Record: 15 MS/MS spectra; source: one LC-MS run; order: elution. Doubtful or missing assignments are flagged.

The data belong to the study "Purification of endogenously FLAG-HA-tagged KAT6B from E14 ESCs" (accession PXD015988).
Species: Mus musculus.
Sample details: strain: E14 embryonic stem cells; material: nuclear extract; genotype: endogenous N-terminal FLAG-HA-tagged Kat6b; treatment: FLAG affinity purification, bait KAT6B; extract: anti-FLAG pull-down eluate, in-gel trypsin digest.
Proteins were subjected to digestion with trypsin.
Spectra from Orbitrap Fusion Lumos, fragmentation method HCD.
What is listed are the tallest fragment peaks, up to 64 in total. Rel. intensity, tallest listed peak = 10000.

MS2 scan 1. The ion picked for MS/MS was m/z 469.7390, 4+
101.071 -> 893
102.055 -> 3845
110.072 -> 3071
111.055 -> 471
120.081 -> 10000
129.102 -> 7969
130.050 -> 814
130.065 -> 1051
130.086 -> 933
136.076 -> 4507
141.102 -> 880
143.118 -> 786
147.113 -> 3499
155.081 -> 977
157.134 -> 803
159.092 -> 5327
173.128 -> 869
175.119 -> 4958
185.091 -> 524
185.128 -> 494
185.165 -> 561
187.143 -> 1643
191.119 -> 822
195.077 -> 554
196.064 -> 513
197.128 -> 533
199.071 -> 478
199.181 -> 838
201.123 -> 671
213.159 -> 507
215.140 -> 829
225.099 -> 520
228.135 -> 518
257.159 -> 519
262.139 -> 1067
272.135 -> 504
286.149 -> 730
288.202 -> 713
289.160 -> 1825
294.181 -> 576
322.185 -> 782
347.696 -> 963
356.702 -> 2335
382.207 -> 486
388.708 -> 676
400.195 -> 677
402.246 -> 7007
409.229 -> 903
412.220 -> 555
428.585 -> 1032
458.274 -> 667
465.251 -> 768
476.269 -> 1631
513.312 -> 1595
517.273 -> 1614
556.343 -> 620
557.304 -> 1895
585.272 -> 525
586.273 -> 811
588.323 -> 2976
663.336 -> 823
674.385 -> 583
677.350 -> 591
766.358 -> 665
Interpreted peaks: {"102.055": "E immonium", "159.092": "W immonium", "175.119": "y1", "257.159": "b4++", "272.135": "y2-NH3", "286.149": "y4-NH3++", "289.160": "y2", "402.246": "y3", "513.312": "b4", "585.272": "b10-NH3++", "588.323": "y4"}
Shortlist:
1) KRVEDESLDNTWLNR selected as M+1 | fairly high

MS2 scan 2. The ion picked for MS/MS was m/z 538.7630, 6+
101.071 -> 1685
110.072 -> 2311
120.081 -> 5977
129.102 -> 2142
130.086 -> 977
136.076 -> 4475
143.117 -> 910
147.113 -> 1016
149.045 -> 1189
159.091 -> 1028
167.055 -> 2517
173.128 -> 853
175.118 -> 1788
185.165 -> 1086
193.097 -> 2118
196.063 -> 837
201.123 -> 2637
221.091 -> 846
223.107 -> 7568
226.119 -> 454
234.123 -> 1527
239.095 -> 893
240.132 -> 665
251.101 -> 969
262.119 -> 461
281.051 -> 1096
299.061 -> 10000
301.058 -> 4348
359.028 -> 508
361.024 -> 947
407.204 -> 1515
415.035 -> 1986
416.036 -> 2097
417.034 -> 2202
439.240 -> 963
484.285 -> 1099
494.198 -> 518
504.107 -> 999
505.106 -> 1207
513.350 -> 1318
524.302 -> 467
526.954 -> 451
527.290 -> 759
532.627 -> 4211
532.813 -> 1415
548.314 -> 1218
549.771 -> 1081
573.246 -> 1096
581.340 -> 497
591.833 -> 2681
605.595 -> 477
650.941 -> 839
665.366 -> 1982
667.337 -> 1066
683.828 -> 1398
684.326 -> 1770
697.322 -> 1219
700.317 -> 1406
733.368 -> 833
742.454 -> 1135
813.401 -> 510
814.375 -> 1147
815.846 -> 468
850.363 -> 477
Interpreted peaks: {"101.071": "Q immonium", "110.072": "H immonium", "129.102": "y1-H2O", "130.086": "y1-NH3", "136.076": "Y immonium", "147.113": "y1", "223.107": "a2", "251.101": "b2", "484.285": "y8++", "513.350": "y4", "524.302": "y9-NH3++", "532.813": "y9++", "581.340": "y10++", "742.454": "y6"}
Shortlist:
1) SYSGIEYHLYHYDHDSPPPPQQTPLRK selected as M+2 | fairly high

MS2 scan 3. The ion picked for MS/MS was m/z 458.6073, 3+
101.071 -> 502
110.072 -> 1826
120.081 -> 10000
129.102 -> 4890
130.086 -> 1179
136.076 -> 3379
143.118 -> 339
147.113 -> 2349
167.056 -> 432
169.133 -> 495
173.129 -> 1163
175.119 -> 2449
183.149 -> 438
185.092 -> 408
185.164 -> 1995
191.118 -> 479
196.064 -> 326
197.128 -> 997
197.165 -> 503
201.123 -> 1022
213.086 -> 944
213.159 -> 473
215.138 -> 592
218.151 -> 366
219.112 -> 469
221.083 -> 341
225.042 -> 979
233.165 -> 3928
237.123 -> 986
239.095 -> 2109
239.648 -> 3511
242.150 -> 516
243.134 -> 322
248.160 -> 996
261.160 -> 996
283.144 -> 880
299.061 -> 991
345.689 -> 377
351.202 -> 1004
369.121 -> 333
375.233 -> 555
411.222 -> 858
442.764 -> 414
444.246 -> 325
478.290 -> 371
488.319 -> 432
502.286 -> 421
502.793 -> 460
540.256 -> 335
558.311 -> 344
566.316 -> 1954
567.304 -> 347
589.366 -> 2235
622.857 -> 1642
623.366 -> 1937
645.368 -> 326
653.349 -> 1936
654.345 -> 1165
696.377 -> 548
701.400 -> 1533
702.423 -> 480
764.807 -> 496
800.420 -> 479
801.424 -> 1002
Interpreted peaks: {"101.071": "Q immonium", "120.081": "F immonium", "175.119": "y1", "233.165": "b4-H2O++", "239.648": "y3++", "345.689": "y5++", "478.290": "y3", "502.286": "y8++", "566.316": "y9++", "622.857": "y10++"}
Shortlist:
1) KLQLSLPDFRR selected as M+1 | high

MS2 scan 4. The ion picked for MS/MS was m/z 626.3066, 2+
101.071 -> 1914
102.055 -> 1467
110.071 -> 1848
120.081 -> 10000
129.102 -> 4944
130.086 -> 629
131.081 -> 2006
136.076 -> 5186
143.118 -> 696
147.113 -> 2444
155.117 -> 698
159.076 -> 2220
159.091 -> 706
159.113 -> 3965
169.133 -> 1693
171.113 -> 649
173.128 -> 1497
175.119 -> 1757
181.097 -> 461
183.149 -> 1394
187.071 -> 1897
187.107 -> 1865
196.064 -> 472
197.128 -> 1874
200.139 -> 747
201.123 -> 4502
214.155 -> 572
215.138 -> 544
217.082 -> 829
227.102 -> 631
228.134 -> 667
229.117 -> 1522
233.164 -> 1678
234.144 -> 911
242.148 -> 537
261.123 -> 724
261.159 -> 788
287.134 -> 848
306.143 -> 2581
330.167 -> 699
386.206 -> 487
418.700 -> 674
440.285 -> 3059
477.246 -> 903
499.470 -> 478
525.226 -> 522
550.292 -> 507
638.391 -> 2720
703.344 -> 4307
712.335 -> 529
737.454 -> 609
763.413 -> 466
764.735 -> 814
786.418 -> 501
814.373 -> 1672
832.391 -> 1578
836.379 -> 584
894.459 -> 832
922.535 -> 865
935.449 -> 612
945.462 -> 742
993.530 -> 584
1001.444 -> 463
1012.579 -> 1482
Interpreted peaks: {"102.055": "E immonium", "120.081": "F immonium", "129.102": "y1-H2O", "130.086": "y1-NH3", "131.081": "a2", "147.113": "y1", "159.076": "b2", "306.143": "b3", "477.246": "y4", "703.344": "y6", "814.373": "y7-H2O", "832.391": "y7", "945.462": "y8"}
Shortlist:
1) SAFLEPEGLC[+57.0215]K selected as M+1 | high

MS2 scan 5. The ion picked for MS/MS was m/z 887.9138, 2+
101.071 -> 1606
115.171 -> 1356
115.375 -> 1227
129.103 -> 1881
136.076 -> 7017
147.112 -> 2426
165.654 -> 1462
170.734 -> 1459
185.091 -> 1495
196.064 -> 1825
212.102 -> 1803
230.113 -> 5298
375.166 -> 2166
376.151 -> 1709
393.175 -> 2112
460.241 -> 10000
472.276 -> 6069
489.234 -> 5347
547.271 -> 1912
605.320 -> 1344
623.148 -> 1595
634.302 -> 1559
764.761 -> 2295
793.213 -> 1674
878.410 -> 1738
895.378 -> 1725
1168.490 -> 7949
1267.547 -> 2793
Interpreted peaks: {"101.071": "a1", "129.103": "y1-H2O", "136.076": "Y immonium", "147.112": "y1", "185.091": "int(SP)", "212.102": "b2-H2O", "230.113": "b2", "375.166": "b3-H2O", "376.151": "b3-NH3", "393.175": "b3", "460.241": "y4", "489.234": "b4-NH3", "547.271": "y5", "605.320": "b5", "634.302": "y6", "895.378": "y8", "1168.490": "y10", "1267.547": "y11"}
Shortlist:
1) QTYLVC[+57.0215]LC[+57.0215]TSSPSEK selected as M+2 | high

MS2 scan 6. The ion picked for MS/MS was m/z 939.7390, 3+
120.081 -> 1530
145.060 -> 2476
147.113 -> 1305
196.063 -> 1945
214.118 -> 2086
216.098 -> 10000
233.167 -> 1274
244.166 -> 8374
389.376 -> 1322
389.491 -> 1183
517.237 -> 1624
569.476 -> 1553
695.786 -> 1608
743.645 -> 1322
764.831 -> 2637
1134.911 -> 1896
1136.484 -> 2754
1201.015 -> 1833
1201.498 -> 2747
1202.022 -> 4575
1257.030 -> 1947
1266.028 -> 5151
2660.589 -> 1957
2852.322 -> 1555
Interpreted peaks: {"145.060": "b2", "147.113": "y1", "216.098": "b3", "244.166": "y2", "1136.484": "y20++", "1201.015": "y21++", "1257.030": "y22-NH3++"}
Shortlist:
1) SGAAEEDDSGVEVYYREGEDEVGEPK selected as M+1 | low

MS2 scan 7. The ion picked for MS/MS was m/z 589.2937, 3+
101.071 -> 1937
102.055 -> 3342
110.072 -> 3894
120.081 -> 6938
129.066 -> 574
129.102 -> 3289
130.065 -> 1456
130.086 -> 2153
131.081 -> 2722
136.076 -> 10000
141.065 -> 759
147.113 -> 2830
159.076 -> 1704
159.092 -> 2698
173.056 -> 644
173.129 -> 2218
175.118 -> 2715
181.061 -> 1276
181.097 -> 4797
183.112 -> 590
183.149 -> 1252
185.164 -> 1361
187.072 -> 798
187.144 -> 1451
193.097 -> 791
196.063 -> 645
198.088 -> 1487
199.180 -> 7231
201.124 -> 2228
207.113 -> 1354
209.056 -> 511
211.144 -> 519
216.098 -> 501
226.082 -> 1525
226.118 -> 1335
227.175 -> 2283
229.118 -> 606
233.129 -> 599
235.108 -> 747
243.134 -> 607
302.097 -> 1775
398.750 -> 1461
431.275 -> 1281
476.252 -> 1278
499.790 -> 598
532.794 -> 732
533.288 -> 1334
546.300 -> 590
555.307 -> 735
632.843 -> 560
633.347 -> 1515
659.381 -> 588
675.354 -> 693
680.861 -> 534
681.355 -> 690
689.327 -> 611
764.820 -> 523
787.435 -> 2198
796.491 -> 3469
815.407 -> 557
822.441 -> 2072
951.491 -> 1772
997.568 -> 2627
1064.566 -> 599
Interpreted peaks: {"101.071": "Q immonium", "102.055": "a1", "136.076": "Y immonium", "175.118": "y1", "216.098": "a2", "226.082": "b2-H2O", "431.275": "y3", "476.252": "y7++", "532.794": "y8++", "546.300": "y4", "632.843": "y10++", "633.347": "y10++ isotope", "659.381": "y5", "822.441": "y6", "951.491": "y7", "1064.566": "y8"}
Shortlist:
1) ENEQSLLEYLDKQR selected as M+1 | fairly high
2) ENEQ[+0.9840]SLLEYLDKQR | very low
The 1 Da shift has two readings: isotope or deamidation.

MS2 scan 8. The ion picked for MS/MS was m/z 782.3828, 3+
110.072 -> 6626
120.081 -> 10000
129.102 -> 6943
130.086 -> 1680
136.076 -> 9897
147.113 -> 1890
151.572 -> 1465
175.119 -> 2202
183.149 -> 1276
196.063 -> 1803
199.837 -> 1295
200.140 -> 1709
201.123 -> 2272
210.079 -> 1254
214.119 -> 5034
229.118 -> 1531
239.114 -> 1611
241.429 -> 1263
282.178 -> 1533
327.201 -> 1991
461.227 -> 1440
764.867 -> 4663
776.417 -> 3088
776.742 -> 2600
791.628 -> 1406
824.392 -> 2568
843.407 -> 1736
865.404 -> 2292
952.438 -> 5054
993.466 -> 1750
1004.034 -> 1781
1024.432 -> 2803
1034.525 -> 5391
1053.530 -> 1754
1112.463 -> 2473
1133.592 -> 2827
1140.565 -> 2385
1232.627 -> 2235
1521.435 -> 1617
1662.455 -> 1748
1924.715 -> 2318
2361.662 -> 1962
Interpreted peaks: {"120.081": "F immonium", "129.102": "y1-H2O", "130.086": "y1-NH3", "136.076": "Y immonium", "147.113": "y1", "461.227": "b7++", "824.392": "b6", "865.404": "y8", "952.438": "y9", "1034.525": "b8", "1112.463": "y10", "1133.592": "b9"}
Shortlist:
1) FRVEYEPLVVC[+57.0215]SSC[+57.0215]LDVSGK selected as M+1 | fairly high

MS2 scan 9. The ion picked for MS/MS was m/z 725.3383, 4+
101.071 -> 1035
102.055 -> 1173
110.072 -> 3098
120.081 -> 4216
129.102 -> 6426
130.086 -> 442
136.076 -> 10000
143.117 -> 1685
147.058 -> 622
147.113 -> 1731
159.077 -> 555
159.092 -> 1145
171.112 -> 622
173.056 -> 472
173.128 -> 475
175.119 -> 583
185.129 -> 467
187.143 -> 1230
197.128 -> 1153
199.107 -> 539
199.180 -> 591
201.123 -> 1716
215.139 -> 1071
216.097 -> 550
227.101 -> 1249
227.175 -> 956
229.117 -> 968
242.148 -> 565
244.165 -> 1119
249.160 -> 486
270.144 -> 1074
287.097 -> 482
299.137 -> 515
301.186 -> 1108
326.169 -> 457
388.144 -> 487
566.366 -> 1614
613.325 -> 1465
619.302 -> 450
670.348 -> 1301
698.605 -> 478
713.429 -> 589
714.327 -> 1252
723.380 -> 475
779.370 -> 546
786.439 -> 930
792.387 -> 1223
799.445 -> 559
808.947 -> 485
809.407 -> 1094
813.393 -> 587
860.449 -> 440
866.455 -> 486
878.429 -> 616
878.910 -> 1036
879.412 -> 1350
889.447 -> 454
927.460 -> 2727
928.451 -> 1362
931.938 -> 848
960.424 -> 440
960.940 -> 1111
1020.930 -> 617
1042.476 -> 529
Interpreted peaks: {"101.071": "Q immonium", "102.055": "E immonium", "110.072": "H immonium", "120.081": "F immonium", "129.102": "y1-H2O", "130.086": "y1-NH3", "136.076": "Y immonium", "147.113": "y1", "201.123": "a2", "216.097": "int(GGT)", "229.117": "b2", "714.327": "b7", "813.393": "b8", "878.910": "y16++", "879.412": "y16++ isotope", "927.460": "y9", "960.424": "y17++"}
Shortlist:
1) VEAEDLGVYYC[+57.0215]FQGSHIPYTFGGGTK selected as M+3 | fairly high

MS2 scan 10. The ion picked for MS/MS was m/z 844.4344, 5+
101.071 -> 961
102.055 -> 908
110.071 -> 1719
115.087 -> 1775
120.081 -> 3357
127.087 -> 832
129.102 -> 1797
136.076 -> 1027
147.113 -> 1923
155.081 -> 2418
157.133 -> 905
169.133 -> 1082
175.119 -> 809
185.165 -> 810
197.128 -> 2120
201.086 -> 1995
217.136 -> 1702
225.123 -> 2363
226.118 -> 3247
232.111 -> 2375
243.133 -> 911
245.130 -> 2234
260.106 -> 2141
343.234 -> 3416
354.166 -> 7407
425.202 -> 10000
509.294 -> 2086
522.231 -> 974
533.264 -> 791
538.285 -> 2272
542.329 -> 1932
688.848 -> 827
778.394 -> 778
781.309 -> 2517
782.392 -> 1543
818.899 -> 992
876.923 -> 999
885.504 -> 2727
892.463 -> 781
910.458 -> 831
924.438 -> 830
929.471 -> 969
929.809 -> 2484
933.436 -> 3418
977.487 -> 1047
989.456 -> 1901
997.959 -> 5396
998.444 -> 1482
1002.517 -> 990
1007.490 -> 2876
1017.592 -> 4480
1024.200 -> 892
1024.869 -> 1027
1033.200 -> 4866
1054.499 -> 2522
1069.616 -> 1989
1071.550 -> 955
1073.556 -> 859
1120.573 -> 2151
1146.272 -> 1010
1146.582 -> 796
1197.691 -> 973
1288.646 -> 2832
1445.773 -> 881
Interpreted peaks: {"101.071": "Q immonium", "102.055": "E immonium", "110.071": "H immonium", "127.087": "a2", "129.102": "y1-H2O", "147.113": "y1", "155.081": "b2", "522.231": "y5", "781.309": "y8", "782.392": "b7", "929.471": "y26+++", "929.809": "y26+++ isotope", "977.487": "y19++", "1007.490": "b9", "1033.200": "y29+++", "1120.573": "b10", "1146.272": "b31+++", "1288.646": "y13"}
Shortlist:
1) GPIWQEAPQLPVDPHRDTILSAIEQHPVVVISGDTGC[+57.0215]GK selected as M+1 | fairly high

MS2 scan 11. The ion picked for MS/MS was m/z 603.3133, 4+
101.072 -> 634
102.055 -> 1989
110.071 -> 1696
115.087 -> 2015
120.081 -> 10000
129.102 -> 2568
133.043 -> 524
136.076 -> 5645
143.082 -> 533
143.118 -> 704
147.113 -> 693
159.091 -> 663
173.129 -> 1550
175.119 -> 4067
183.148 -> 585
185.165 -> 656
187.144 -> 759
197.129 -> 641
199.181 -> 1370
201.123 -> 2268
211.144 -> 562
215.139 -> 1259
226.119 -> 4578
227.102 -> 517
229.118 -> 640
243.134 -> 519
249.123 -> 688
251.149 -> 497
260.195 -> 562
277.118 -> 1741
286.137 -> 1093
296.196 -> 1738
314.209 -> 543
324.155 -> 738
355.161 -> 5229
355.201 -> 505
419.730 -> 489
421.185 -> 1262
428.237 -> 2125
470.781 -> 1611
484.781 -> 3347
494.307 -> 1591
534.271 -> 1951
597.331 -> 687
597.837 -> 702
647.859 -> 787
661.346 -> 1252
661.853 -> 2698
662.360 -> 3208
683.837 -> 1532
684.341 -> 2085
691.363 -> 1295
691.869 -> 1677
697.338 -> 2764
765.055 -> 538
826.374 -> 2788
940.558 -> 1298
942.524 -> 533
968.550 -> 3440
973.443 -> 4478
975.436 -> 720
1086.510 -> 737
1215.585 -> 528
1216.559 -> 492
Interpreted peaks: {"101.072": "Q immonium", "102.055": "E immonium", "120.081": "F immonium", "136.076": "Y immonium", "175.119": "y1", "183.148": "int(PI-CO)", "211.144": "int(PI)", "215.139": "int(EI-CO)", "226.119": "int(PQ)", "243.134": "int(EI)", "249.123": "int(FE-CO)", "277.118": "int(FE)", "286.137": "int(EGV)", "355.161": "int(PQE)", "419.730": "b8-NH3++", "421.185": "y3", "428.237": "b8++", "484.781": "b9++", "534.271": "y4", "597.331": "b11++", "597.837": "b11++ isotope", "661.853": "b12++", "662.360": "b12++ isotope", "697.338": "y5", "826.374": "y6", "940.558": "a9", "968.550": "b9", "973.443": "y7", "1086.510": "y8", "1215.585": "y9"}
Shortlist:
1) RKTEGVSPIPQEIFEYLMDR selected as M+2 | high

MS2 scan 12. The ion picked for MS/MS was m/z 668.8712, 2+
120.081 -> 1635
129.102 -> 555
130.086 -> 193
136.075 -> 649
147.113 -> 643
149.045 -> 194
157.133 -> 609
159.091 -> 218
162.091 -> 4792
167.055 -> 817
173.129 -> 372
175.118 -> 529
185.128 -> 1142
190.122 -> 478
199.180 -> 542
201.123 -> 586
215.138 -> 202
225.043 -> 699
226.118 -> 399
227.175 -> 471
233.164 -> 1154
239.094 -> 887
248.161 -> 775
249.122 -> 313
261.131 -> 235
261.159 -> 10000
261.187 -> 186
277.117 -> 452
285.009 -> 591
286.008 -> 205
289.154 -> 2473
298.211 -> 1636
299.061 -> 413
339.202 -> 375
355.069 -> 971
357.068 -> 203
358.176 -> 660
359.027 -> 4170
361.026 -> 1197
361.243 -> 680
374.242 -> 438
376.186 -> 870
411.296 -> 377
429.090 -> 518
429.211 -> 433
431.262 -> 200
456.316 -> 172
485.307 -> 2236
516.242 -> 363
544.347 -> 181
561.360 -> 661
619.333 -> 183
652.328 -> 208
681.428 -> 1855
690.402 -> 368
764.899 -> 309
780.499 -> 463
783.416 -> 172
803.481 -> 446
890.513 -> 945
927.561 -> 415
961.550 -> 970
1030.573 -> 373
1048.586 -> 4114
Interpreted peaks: {"129.102": "y1-H2O", "130.086": "y1-NH3", "136.075": "Y immonium", "147.113": "y1", "173.129": "int(SL-CO)", "199.180": "int(LL-CO)", "201.123": "int(SL)", "215.138": "int(LT)", "227.175": "int(LL)", "248.161": "y2", "261.159": "a2", "289.154": "b2", "358.176": "b3-H2O", "361.243": "y3", "376.186": "b3", "429.211": "b4-H2O", "456.316": "y4-H2O", "516.242": "b5-H2O", "561.360": "y5", "690.402": "y6", "803.481": "y7", "890.513": "y8", "961.550": "y9", "1030.573": "y10-H2O", "1048.586": "y10"}
Shortlist:
1) [+26.0157]-VYSASLESLLTK | low

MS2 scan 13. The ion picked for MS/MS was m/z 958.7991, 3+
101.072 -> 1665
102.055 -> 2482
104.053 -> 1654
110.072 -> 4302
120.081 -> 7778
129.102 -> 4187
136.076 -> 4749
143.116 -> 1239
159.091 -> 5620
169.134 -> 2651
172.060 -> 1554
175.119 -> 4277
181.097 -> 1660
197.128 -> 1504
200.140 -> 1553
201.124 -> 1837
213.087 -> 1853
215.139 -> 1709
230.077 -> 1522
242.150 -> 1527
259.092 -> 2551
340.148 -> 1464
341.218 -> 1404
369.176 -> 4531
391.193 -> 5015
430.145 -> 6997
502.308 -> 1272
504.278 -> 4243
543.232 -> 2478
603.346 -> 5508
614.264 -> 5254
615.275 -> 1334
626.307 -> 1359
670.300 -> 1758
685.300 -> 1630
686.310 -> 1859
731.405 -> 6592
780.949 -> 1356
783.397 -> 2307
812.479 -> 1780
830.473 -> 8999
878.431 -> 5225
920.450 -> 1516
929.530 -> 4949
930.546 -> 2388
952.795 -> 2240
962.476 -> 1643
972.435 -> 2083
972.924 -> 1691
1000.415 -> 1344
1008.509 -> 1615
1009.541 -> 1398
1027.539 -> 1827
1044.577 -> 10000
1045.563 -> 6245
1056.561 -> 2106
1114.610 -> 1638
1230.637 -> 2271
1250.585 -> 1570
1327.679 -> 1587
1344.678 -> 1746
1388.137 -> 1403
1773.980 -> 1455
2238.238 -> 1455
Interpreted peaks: {"101.072": "Q immonium", "102.055": "E immonium", "104.053": "M immonium", "159.091": "W immonium", "169.134": "a2", "175.119": "y1", "197.128": "b2", "201.124": "int(LS)", "213.087": "int(PD)", "259.092": "int(EE)", "341.218": "int(QVL)", "369.176": "b4", "391.193": "y3", "504.278": "y4", "603.346": "y5", "626.307": "b12-NH3++", "670.300": "b7", "731.405": "y6", "783.397": "b8", "830.473": "y7", "929.530": "y8", "972.435": "b17++", "1027.539": "y9-NH3", "1044.577": "y9", "1230.637": "y10", "1327.679": "y11-NH3", "1344.678": "y11"}
Shortlist:
1) VPDGVSDIKEEVEMNWDVVQVLSER selected as M+2 | medium
2) VPDGVSDIKEEVEMN[+0.9840]WDVVQVLSER selected as M+1 | very low
The 1 Da shift has two readings: isotope or deamidation.

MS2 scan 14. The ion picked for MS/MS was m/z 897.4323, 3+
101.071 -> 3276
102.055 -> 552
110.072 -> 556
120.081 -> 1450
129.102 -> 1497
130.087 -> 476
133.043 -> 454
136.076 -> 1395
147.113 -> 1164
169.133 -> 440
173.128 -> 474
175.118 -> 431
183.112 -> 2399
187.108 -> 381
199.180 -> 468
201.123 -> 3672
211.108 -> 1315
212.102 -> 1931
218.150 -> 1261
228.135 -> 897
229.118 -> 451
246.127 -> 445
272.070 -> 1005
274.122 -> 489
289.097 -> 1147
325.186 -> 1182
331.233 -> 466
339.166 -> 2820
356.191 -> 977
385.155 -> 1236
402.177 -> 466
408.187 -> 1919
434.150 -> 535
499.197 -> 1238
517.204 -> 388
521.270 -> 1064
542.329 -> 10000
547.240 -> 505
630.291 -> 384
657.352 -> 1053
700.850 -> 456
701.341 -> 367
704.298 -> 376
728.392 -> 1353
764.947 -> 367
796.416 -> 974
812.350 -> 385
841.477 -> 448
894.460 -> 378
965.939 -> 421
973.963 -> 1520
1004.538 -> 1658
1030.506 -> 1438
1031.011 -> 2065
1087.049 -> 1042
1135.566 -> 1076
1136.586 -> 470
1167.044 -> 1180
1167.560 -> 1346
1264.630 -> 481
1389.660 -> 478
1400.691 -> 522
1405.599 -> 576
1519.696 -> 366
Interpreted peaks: {"101.071": "Q immonium", "102.055": "a1", "110.072": "H immonium", "129.102": "y1-H2O", "130.087": "y1-NH3", "133.043": "C(cam) immonium", "136.076": "Y immonium", "147.113": "y1", "201.123": "a2", "211.108": "b2-H2O", "212.102": "int(PN)", "218.150": "y2", "228.135": "int(VQ)", "229.118": "b2", "246.127": "int(C[+57.0215]L-CO)", "274.122": "int(C[+57.0215]L)", "289.097": "int(QC[+57.0215])", "325.186": "int(PNI)", "331.233": "y3", "339.166": "b3-H2O", "356.191": "y7-NH3++", "402.177": "int(QC[+57.0215]L)", "434.150": "int(IC[+57.0215]C[+57.0215])", "499.197": "b4-H2O", "517.204": "b4", "542.329": "y5", "630.291": "b5", "657.352": "y6", "700.850": "y12++", "728.392": "y7", "841.477": "y8", "973.963": "y16++", "1004.538": "y9", "1030.506": "y17++", "1031.011": "y17++ isotope", "1087.049": "y18++", "1135.566": "y10", "1400.691": "y12"}
Shortlist:
1) EVQC[+57.0215]LIC[+57.0215]C[+57.0215]LLHQMYIADPNIAK selected as M+1 | fairly high

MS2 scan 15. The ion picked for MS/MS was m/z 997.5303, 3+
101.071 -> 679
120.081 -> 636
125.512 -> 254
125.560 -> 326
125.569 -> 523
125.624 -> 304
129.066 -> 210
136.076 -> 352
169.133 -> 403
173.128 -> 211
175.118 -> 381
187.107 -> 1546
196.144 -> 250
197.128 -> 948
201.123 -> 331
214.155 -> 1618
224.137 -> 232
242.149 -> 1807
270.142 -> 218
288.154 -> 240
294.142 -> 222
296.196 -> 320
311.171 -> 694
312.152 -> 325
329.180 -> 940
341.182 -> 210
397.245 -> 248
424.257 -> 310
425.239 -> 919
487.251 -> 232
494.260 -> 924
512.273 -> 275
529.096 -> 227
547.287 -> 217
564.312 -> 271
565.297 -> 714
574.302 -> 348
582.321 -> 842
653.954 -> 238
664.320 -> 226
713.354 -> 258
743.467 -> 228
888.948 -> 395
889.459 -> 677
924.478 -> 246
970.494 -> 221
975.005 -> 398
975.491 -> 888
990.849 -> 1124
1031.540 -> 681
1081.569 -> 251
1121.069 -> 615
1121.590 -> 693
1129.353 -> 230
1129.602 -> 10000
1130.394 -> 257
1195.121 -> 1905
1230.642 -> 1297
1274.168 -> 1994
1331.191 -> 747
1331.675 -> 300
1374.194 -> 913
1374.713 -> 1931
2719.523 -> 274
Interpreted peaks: {"101.071": "a1", "136.076": "Y immonium", "169.133": "int(PV-CO)", "173.128": "int(LS-CO)", "175.118": "y1", "197.128": "int(PV)", "201.123": "int(LS)", "214.155": "a2", "224.137": "b2-H2O", "242.149": "b2", "270.142": "int(TAP)", "288.154": "int(SLS)", "311.171": "b3-H2O", "312.152": "b3-NH3", "329.180": "b3", "424.257": "b4-H2O", "425.239": "b4-NH3", "512.273": "b5-NH3", "574.302": "y4", "582.321": "b6-H2O", "713.354": "b7-H2O", "888.948": "y14++", "924.478": "y15++", "975.005": "y16++", "990.849": "parent-H2O+++", "1031.540": "y17++", "1121.069": "y19-NH3++", "1129.602": "y19++", "1195.121": "y20++", "1230.642": "y21++", "1274.168": "y22++", "1374.194": "y24++"}
Shortlist:
1) QLSLSAMPVLTAPQLISLYIC[+57.0215]DENRR selected as M+2 | fairly high